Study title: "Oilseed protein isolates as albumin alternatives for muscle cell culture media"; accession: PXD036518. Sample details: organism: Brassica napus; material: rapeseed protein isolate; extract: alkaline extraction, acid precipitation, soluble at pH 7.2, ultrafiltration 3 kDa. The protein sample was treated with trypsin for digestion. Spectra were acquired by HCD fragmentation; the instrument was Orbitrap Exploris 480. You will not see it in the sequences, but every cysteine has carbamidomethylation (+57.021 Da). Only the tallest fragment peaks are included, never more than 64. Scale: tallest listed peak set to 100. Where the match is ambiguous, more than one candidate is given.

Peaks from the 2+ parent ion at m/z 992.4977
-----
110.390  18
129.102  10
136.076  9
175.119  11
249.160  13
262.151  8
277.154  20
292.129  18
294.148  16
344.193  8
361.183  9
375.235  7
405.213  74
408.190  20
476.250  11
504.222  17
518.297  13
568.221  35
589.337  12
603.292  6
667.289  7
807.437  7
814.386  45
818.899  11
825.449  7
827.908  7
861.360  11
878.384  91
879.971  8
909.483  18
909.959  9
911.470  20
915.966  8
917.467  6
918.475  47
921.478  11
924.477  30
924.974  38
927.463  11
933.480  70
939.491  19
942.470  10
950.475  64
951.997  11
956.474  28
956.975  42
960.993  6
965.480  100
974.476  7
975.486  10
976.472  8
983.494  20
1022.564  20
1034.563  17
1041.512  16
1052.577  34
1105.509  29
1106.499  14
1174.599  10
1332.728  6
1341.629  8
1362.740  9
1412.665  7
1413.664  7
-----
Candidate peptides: {"IYQIAK(+162.05)NLPNVCNM(+15.99)K": 0.90}
Chemical formula: C85H142N22O28S2
Calculated mass: 1982.9805 Da
Precursor mass error: +0.2 ppm
Backbone bonds with an ion: 10 of 14
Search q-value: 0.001
Stretches of unproven order: I1-Y2, N7-L8, P9-N10, M14-K15
Fragment assignments: 129.102 (y(1)-H2O); 136.076 (immonium Y); 249.160 (a(2)); 277.154 (b(2)); 294.148 (y(2)); 344.193 (y(3)-CH4SO); 405.213 (b(3)); 408.190 (y(3)); 476.250 (internal-YQIA); 504.222 (y(4)-CH4SO); 518.297 (b(4)); 568.221 (y(4)); 589.337 (b(5)); 603.292 (y(5)-CH4SO); 667.289 (y(5)); 814.386 (y(7)-CH4SO); 861.360 (y(7)-NH3); 878.384 (y(7)); 983.494 (p-H2O²⁺); 1041.512 (y(9)-CH4SO); 1105.509 (y(9))